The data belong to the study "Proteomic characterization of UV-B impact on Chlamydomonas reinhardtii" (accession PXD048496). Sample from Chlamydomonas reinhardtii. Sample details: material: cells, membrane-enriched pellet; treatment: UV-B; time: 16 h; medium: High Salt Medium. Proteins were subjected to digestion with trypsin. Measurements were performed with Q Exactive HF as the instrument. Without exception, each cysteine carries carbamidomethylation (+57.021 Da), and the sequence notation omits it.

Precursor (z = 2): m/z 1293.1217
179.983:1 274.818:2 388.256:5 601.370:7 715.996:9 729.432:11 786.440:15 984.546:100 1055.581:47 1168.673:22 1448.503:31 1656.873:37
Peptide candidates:
* IAFSGTPM[+15.9949]SYADCIAPTGGANVVAAK, 90%
Molecular formula: C112H177N29O37S2 | Calculated mass: 2584.2302 Da | Intensity explained: 72% | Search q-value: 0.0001 | Neutral mass: 2584.229 Da
Ion assignments:
179.983 1 ?
274.818 2 ?
388.256 5 y4
601.370 7 y6
715.996 9 ?
729.432 11 y8
786.440 15 y9
984.546 100 y11
1055.581 47 y12
1168.673 22 y13
1448.503 31 ?
1656.873 37 ?